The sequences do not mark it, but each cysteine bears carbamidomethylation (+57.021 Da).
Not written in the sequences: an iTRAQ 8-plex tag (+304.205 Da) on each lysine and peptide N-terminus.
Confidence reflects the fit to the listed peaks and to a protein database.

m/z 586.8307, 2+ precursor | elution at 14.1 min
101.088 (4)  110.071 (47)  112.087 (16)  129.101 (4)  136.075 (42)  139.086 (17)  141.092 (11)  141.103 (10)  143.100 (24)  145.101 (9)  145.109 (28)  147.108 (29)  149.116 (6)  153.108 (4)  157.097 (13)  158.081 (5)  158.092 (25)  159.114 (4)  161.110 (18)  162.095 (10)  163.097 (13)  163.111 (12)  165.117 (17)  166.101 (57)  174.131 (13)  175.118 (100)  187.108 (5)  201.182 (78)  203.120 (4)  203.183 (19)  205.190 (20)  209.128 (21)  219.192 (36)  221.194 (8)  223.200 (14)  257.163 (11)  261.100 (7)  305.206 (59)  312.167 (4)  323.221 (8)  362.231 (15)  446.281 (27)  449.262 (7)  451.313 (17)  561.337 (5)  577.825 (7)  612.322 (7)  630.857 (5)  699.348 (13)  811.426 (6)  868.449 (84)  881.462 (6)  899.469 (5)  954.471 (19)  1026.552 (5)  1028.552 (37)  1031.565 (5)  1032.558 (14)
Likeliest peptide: GSYSLSVR
Chance of being right: 0.95
Chemical formula: C44[13C]7H85N14[15N]O16
Calculated monoisotopic mass: 1171.6504 Da
Precursor mass error: -3.0 ppm
Matched intensity: 24%
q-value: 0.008
Identified fragments:
175.12 y1
561.34 y5
811.43 y7
362.23 b1
449.26 b2
612.32 b3
699.35 b4
899.47 b6
158.09 y1-NH3
257.16 y2-NH3
881.46 b6-H2O
577.83 precursor-H2O^2
112.09 Imm-R-NH3
136.08 Imm-Y

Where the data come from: Proteolysis: trypsin. Instrument for these spectra: Q Exactive.